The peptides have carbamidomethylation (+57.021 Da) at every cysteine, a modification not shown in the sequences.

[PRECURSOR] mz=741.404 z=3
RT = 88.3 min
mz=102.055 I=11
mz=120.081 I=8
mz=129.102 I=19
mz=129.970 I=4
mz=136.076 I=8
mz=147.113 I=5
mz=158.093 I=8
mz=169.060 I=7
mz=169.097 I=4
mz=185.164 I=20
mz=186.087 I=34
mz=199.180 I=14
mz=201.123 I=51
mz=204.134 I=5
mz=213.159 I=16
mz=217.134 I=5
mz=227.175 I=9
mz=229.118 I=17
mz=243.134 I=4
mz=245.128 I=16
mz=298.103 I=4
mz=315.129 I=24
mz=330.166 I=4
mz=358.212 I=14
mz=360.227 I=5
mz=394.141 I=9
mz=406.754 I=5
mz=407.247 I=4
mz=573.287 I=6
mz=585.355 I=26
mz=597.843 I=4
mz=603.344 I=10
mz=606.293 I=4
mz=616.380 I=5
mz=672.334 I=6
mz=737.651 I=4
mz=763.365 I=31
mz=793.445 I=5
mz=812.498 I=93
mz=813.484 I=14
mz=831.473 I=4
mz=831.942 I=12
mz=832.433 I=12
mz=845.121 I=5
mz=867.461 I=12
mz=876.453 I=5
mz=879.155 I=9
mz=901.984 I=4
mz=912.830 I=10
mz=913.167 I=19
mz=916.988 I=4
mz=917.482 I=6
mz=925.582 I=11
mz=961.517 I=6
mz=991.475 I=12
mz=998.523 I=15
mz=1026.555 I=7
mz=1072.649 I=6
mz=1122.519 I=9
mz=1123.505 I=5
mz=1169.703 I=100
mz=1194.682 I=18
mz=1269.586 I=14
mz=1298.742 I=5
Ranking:
  LLYVAPESLTKEENVEFLK, probability 0.90
Chemical formula: C103H164N22O32
Cleavages seen: 6 of 18
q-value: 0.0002
Observed mass: 2221.190 Da
Interpreted peaks: imm(E) (102.055), imm(F) (120.081), y1-H2O (129.102), imm(Y) (136.076), y1 (147.113), a2 (199.180), y3++ (204.134), b2 (227.175), y14++ (831.942), y15++ (867.461), y16++ (916.988), y16++ iso1 (917.482), y17++ (998.523)
Likely also present: DLTGSITNIKGDEIANKPVANPLSALQGK (4+), giving b2 (229.118), b3 (330.166), y6 (603.344), y8 (813.484), y12 (1194.682)

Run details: The proteins had been digested by trypsin. Precursors were fragmented using HCD; instrument: Orbitrap Exploris 480.